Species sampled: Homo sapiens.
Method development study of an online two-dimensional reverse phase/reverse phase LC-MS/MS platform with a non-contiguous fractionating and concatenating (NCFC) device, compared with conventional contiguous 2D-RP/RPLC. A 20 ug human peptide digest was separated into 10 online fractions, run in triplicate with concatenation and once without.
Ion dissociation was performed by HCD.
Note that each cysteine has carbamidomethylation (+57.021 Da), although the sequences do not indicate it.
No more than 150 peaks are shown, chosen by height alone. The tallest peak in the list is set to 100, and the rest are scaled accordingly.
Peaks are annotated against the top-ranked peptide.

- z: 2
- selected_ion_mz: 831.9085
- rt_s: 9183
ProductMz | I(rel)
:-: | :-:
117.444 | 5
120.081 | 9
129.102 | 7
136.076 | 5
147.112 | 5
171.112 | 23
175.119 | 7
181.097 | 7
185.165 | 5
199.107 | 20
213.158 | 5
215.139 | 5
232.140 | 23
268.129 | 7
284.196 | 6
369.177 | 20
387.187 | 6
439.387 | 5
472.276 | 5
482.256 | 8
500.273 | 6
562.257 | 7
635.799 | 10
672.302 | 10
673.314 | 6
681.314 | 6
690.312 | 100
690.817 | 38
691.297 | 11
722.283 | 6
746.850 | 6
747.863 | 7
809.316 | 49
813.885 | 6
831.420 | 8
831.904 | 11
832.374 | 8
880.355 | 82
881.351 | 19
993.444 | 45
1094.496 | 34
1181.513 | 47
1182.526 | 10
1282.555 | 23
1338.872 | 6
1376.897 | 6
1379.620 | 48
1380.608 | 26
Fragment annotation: 175.119 y1; 232.140 y2; 562.257 y5; 722.283 y6; 809.316 y7; 880.355 y8; 993.444 y9; 1094.496 y10; 1181.513 y11; 1282.555 y12; 1379.620 y13; 690.312 y13^2; 746.850 y14^2; 171.112 b2; 284.196 b3; 681.314 y13-18^2; 831.904 parent^2; 181.097 internal PT-18; 199.107 internal PT; 215.139 internal TI; 387.187 internal PTST; 500.273 internal PTSTI; 690.817 y13^2 13C; 881.351 y8 13C; 1182.526 y11 13C
Candidates: {"IGLPTSTIASCSQDGR": 0.99}
Mods: only the fixed ones; Elemental formula: C67H115N21O26S; Explained intensity: 77%; Backbone bonds with an ion: 12 of 15; Source protein: Protein SEC13 homolog (SEC13, P55735); Species: Homo sapiens